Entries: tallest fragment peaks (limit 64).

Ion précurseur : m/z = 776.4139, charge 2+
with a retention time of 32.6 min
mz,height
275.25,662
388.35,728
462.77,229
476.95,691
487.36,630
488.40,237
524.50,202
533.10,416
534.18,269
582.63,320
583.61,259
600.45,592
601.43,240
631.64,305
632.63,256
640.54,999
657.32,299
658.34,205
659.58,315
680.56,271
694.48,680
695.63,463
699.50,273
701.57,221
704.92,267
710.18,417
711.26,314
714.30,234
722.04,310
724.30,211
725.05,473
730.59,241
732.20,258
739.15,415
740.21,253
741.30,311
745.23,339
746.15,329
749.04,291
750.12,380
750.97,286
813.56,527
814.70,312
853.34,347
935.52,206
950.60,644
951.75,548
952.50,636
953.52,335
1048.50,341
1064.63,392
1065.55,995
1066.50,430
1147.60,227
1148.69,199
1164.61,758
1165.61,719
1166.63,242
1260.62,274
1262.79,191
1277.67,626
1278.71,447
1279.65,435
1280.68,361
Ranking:
1. [+57.0215]-SQNTNHNVIVIGAK [0.70]
Measured neutral mass: 1550.813 Da
Assignments: y_12^2 640.54 | b_9 1065.55 | b_10 1164.61 | y_4 388.35 | y_3 275.25 | y_9 950.60 | b_8 952.50 | y_5 487.36 | b_11 1277.67 | y_6 600.45 | y_8 813.56 | b_11 M+1 1278.71 | b_9 M+1 1066.50 | y_10 1064.63 | b_7 853.34 | b_8 M+1 953.52 | y_8 M+1 814.70 | b_11-NH3 1260.62 | y_7 699.50 | y_6 M+1 601.43 | y_5 M+1 488.40 | b_10-NH3 1147.60 | b_8-NH3 935.52 | y_12-NH3 1262.79

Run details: Sampled organism(s): Drosophila melanogaster. The sample: material: brain (adult neurons); genotype: elavGS-driven polyGR (90-100 repeats) with GSTAP tag; treatment: bait: polyGR; extract: tandem affinity purification (GSTAP). Digestion enzyme: trypsin. Fragmentation: CID; instrument: LTQ Orbitrap Velos. The fragment scans are low resolution (about ±0.5 m/z).